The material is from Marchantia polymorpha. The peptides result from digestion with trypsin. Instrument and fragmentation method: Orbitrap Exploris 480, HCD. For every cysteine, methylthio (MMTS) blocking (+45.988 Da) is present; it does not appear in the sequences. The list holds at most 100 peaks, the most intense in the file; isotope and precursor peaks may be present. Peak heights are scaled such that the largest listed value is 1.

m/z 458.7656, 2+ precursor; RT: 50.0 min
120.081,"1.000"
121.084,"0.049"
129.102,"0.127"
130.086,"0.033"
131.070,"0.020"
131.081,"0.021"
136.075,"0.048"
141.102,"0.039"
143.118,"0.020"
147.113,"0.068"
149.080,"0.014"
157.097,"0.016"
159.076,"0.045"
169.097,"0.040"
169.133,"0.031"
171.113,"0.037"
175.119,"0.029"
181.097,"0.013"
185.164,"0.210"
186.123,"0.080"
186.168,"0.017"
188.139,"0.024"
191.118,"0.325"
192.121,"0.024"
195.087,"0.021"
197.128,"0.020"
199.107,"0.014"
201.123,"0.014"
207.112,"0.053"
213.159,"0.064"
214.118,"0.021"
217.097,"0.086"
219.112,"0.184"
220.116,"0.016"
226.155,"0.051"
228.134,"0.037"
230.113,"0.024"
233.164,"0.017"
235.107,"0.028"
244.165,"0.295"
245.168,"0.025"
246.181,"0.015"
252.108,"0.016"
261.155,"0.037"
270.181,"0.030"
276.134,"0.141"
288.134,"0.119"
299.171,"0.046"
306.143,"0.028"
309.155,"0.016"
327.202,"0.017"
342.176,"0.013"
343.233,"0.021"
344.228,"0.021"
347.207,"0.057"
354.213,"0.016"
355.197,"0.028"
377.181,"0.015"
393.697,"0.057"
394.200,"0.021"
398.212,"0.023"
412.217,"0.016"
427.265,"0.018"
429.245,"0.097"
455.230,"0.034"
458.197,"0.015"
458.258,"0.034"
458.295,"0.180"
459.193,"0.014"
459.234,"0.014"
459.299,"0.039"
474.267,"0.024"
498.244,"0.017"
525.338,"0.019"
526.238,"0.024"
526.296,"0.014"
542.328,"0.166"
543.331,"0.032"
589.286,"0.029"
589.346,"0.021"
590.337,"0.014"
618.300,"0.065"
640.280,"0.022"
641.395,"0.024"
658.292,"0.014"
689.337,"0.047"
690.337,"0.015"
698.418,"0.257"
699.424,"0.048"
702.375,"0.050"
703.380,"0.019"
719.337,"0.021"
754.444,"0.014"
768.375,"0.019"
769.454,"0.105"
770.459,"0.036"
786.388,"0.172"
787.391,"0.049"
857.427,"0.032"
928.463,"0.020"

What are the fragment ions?
* 147.113 = y1 +K
* 244.165 = y2 +P
* 429.245 = y4 +GQ
* 542.328 = y5 +I
* 641.395 = y6 +V
* 698.418 = y7 +G
* 769.454 = y8 +A
* 219.112 = b2 +FA
* 276.134 = b3 +G
* 129.102 = y1-H2O
* 130.086 = y1-NH3
* 226.155 = y2-H2O
* 354.213 = y3-H2O
* 355.197 = y3-NH3
* 412.217 = y4-NH3
* 191.118 = a2
* 143.118 = internal IG-CO
* 157.097 = internal GV
* 171.113 = internal IG
* 228.134 = internal AGV
* 270.181 = internal GVI
* 299.171 = internal IGQ
* 327.202 = internal GVIG
* 120.081 = imm F
* 121.084 = imm F isotope
* 192.121 = a2 isotope
* 220.116 = b2 isotope
* 245.168 = y2 isotope
* 543.331 = y5 isotope
* 699.424 = y7 isotope
* 770.459 = y8 isotope

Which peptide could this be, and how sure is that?
FAGVIGQPK (99%)
Likely co-fragmented peptide: VIFSAAPAYGHNK (3+), giving b2 213.159, y2 261.155, y3 398.212, y5 618.300, y6 689.337, y7 786.388, y8 857.427, y9 928.463